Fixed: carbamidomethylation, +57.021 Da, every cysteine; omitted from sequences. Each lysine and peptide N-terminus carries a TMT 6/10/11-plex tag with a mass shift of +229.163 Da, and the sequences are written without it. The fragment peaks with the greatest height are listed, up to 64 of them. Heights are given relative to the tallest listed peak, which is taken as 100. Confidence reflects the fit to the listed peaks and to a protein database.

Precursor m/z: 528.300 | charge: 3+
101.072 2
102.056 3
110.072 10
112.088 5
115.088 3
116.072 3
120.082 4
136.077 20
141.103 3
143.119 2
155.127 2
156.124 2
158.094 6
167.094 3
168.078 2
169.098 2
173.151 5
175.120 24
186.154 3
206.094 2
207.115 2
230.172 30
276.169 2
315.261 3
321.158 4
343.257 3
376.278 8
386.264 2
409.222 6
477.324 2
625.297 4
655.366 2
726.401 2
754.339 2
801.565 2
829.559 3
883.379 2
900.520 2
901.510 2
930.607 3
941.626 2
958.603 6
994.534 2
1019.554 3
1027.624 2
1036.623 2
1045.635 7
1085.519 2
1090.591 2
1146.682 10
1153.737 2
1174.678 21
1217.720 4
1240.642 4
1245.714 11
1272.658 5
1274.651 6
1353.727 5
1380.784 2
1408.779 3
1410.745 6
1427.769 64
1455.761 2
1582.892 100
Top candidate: LKEESEAYR - high
Mods: only the fixed ones
Theoretical neutral mass: 1581.8768 Da
Matched intensity: 63%
Backbone bonds with an ion: 8 of 8
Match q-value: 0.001
Protein: Protein HflK (hflC2, Q0K969)
Protein positions: 335-343
Taxon: Cupriavidus necator
Annotation:
parent	1582.892
intact tag	230.172
y1	175.120
b6	1174.678
immonium Y	136.077
b7	1245.714
a6	1146.682
b5	1045.635
y3	409.222
y1-17	158.094
b4	958.603
immonium R-17	112.088
a7	1217.720
y5	625.297
y8	1240.642
y2-17	321.158
b3	829.559
b8	1408.779
b1	343.257
a1	315.261
a4	930.607
immonium E	102.056
a3	801.565
y6	754.339
a8	1380.784
b5-18	1027.624
y7	883.379

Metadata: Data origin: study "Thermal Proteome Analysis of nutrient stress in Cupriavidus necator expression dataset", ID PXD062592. Taxon: Cupriavidus necator H16. Recorded for this sample: strain: H16; material: cells. Digested with trypsin. Spectrometer: Q Exactive. Fragments with a clear isotope pattern were recalculated as singly charged ions.